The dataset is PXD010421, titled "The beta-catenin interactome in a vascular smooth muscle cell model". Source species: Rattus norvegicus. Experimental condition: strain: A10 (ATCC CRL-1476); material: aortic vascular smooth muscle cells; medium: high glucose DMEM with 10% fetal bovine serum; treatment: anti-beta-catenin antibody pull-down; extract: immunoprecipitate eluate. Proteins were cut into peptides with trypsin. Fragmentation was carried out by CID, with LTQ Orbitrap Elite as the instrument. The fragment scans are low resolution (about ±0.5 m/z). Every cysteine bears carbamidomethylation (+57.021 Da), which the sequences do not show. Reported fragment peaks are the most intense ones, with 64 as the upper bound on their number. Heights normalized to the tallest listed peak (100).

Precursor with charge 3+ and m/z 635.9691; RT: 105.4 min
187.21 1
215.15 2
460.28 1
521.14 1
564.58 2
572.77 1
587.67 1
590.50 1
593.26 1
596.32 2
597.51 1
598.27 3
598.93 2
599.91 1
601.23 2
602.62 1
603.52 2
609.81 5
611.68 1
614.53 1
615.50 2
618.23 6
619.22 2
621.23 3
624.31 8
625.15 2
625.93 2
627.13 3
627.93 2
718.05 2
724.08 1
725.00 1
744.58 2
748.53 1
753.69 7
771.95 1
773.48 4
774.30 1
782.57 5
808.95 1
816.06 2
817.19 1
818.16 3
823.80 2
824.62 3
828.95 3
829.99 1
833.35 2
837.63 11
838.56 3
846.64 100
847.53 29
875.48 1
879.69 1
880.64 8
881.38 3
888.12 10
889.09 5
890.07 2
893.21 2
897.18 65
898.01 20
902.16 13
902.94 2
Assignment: ITGEAFVQFASQELAEK with a calcium ion in place of two protons (+37.947 Da) (unlocalised)
ID confidence: 0.85
Protein match: Heterogeneous nuclear ribonucleoprotein F (Hnrnpf, Q794E4) | Species: Rattus norvegicus | Precursor neutral mass: 1904.885 Da
Ion assignments: b2+ (215.15), y5+ (627.13), y12++ (718.05), y13++ (753.69), y14++ (818.16), y15-H2O++ (837.63), y15++ (846.64), b16++ (880.64), y16-H2O++ (888.12), y16++ (897.18)